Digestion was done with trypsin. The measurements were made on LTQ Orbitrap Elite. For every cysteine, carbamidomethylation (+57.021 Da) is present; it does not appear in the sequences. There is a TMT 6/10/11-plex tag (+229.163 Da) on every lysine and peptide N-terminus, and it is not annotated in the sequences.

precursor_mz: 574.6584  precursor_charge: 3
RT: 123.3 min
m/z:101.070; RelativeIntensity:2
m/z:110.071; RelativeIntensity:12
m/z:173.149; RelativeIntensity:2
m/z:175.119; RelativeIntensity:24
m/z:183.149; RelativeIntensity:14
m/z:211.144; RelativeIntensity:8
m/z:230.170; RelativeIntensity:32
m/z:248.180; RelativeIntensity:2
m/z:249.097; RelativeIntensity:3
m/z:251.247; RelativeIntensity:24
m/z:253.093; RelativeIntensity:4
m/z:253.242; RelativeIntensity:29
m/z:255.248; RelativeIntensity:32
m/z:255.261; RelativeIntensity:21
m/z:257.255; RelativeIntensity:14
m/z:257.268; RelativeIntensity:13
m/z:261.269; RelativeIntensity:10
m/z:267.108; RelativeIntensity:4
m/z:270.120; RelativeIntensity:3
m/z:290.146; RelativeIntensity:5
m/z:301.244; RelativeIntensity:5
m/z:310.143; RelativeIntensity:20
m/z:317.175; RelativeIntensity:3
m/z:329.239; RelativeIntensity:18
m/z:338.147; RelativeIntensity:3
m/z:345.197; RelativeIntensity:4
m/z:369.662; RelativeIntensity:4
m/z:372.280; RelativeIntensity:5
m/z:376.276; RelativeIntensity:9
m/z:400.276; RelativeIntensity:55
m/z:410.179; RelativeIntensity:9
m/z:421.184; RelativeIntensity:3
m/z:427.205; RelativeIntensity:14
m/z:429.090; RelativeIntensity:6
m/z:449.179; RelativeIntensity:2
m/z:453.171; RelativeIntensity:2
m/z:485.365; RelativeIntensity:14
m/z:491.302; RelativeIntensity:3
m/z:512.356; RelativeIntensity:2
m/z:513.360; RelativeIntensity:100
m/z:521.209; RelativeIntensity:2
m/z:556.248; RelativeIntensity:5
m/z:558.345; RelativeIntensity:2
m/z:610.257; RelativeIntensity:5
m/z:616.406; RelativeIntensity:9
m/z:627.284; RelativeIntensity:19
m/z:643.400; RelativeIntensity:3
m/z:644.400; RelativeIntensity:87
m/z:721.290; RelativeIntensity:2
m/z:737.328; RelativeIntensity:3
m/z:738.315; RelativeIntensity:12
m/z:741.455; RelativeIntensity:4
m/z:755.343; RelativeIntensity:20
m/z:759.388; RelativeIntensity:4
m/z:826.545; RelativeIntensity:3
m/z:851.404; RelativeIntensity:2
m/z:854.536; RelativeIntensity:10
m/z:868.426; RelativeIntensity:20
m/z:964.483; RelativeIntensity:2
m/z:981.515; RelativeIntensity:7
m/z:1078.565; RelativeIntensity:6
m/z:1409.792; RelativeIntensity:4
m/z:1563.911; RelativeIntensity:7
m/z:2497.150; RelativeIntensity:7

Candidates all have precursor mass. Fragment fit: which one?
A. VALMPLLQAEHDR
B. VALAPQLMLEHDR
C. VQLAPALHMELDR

A, peptide VALMPLLQAEHDR. b and y ions that find a matching peak: 15 for A, 7 for B and 3 for C.

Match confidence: high, 99%
Annotated peaks: 175.119 is y1 +R, 290.146 is y2 +D, 427.205 is y3 +H, 556.248 is y4 +E, 627.284 is y5 +A, 755.343 is y6 +Q, 868.426 is y7 +L, 981.515 is y8 +L, 1078.565 is y9 +P, 329.239 is b1 +V, 400.276 is b2 +A, 513.360 is b3 +L, 644.400 is b4 +M, 741.455 is b5 +P, 854.536 is b6 +L, 410.179 is y3-NH3, 610.257 is y5-NH3, 737.328 is y6-H2O, 738.315 is y6-NH3, 369.662 is y6-NH3^2, 851.404 is y7-NH3, 964.483 is y8-NH3, 301.244 is a1, 372.280 is a2, 485.365 is a3, 616.406 is a4, 826.545 is a6, 183.149 is internal PL-CO, 211.144 is internal PL, 249.097 is internal EH-H2O, 253.093 is internal HD, 267.108 is internal EH, 338.147 is internal AEH, 453.171 is internal AEHD, 101.070 is imm. Q, 110.071 is imm. H, 230.170 is whole tag